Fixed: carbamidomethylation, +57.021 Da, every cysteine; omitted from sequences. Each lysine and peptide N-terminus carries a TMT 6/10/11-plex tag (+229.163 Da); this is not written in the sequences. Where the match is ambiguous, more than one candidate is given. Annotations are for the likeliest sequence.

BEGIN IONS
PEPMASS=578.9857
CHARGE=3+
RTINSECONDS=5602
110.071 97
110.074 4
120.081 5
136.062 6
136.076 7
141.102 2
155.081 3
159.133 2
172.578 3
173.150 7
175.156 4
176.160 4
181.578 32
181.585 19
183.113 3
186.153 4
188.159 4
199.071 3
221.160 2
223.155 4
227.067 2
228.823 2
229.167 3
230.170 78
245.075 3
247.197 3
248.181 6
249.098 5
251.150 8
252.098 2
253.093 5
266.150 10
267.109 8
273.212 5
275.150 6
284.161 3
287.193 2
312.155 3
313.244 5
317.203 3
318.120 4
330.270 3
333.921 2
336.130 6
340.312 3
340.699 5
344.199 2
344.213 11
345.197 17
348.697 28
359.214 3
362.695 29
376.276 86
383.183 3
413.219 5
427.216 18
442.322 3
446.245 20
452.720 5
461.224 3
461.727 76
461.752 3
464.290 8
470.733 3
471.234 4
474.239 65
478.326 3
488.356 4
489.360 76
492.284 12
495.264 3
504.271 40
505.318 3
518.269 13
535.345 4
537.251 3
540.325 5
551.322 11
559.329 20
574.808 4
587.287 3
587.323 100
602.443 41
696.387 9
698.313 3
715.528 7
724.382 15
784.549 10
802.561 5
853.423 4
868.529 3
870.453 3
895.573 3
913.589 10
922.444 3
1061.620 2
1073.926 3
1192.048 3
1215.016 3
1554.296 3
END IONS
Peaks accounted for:
376.276: y1
489.360: y2
602.443: y3
715.528: y4
345.197: b1
474.239: b2
587.323: b3
724.382: b4
362.695: b4^2+
853.423: b5
427.216: b5^2+
784.549: y5-98
913.589: y6-98
922.444: b6-98
461.727: b6-98^2+
518.269: b7-98^2+
317.203: a1
446.245: a2
559.329: a3
696.387: a4
223.155: int(LH-28)
249.098: int(HE-18)
251.150: int(LH)
267.109: int(HE)
110.071: immonium H
230.170: whole tag
First choice: DELHES[+79.9663]LLIK
Estimated probability: 99%
Runners-up: nothing close
Modifications: phosphorylation on S6 | Calculated mass: 1733.9370 Da | Precursor mass error: -1.0 ppm | Protein: Pre-mRNA-splicing factor CLF1, putative (PF3D7_0403700, Q8I1Z2) | Location: 295-304 | Taxon: Plasmodium falciparum | Measured neutral mass: 1733.935 Da

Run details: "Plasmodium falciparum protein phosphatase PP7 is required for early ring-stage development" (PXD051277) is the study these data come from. organism=Plasmodium falciparum 3D7. Conditions of this sample: strain: 3D7 DiCre PP7-HA:loxP; material: schizonts (saponin-lysed parasite pellet); medium: RPMI 1640 with Albumax II in human erythrocytes; extract: SMOAC phosphopeptide enrichment, basic reversed-phase fractionation; tmt channels: vehicle (DMSO) vs rapamycin-induced PP7 disruption, 5 each; fraction: fraction 4. Proteolysis: trypsin. MS/MS on Orbitrap Eclipse, fragmentation by HCD.